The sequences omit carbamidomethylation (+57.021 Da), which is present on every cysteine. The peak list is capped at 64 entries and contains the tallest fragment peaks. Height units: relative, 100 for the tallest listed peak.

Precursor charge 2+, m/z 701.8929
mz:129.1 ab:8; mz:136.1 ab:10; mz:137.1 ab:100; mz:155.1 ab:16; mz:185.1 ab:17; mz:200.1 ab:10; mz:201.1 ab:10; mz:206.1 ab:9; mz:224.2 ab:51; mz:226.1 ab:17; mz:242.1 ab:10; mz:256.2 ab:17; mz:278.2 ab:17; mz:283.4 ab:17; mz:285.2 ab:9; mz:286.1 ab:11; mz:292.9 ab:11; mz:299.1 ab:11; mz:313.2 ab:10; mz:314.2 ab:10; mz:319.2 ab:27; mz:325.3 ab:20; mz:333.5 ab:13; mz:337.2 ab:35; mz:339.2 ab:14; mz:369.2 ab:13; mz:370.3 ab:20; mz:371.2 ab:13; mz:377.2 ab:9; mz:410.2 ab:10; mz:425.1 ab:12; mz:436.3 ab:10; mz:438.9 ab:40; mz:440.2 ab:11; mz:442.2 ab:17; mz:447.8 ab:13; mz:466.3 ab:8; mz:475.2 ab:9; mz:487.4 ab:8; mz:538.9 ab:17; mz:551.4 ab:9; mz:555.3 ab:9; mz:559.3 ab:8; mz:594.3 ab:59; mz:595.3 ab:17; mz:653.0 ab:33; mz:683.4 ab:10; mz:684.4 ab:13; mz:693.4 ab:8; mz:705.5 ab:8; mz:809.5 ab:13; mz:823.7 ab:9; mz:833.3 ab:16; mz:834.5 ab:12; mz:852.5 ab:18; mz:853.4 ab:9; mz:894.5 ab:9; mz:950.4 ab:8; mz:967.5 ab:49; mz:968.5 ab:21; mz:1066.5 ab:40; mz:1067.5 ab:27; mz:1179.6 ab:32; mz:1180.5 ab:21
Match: SK(+8)LVDEEPQLTK(+8)
ID confidence: secure
Calculated mass: 1401.7686 Da
Precursor mass error: +1.9 ppm
Protein: ATP-binding cassette sub-family F member 2 (ABCF2, Q9UG63)
Residues: 607-618
Precursor neutral mass: 1401.771 Da
Assignments:
137.1 y1-H2O
155.1 y1
206.1 b2-H2O
224.2 b2
256.2 y2
319.2 b3-H2O
337.2 b3
369.2 y3
436.3 b4
551.4 b5
594.3 y5
595.3 y5 13C
705.5 y6-H2O
809.5 b7
852.5 y7
853.4 y7 13C
950.4 y8-NH3
967.5 y8
968.5 y8 13C
1066.5 y9
1067.5 y9 13C
1179.6 y10
1180.5 y10 13C

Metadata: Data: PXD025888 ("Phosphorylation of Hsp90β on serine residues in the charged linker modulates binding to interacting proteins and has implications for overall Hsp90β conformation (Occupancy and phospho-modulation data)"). Source organism: Homo sapiens. Source instrument: Orbitrap Fusion. Fragment m/z values are accurate only to about 0.5.